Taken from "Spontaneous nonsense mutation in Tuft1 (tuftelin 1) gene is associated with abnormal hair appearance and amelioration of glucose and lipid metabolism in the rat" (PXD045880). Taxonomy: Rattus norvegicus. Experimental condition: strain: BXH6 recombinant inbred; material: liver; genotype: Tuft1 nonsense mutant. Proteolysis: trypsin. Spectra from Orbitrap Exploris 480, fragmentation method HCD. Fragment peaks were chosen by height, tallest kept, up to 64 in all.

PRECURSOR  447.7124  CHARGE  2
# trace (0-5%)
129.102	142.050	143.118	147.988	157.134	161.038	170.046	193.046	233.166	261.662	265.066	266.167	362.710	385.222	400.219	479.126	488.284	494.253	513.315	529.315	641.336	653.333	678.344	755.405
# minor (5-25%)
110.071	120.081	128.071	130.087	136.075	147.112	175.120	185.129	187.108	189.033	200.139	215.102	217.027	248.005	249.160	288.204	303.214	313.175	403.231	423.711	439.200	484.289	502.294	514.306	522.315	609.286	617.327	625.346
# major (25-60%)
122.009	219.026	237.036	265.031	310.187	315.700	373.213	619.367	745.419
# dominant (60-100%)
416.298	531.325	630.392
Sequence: C[Methylthio]DVDIRK - high
Modified residues: methylthio (MMTS) blocking on C1 | Chemical formula: C35H63N11O12S2 | Theoretical neutral mass: 893.4099 Da | Precursor error: +0.4 ppm | Intensity explained: 62% | Bonds covered: 6 of 6 | Residues the ladder does not order: none
Fragment assignments:
m/z 122.01: a1
m/z 129.10: y1-H2O
m/z 130.09: y1-NH3
m/z 147.11: y1
m/z 187.11: internal DV-CO
m/z 215.10: internal DV
m/z 237.04: a2
m/z 265.03: b2
m/z 266.17: y4++
m/z 303.21: y2
m/z 315.70: y5++
m/z 373.21: y6++
m/z 385.22: internal DIR
m/z 416.30: y3
m/z 439.20: prec-NH3++
m/z 479.13: b4
m/z 484.29: internal VDIR
m/z 513.32: y4-H2O
m/z 531.33: y4
m/z 630.39: y5
m/z 745.42: y6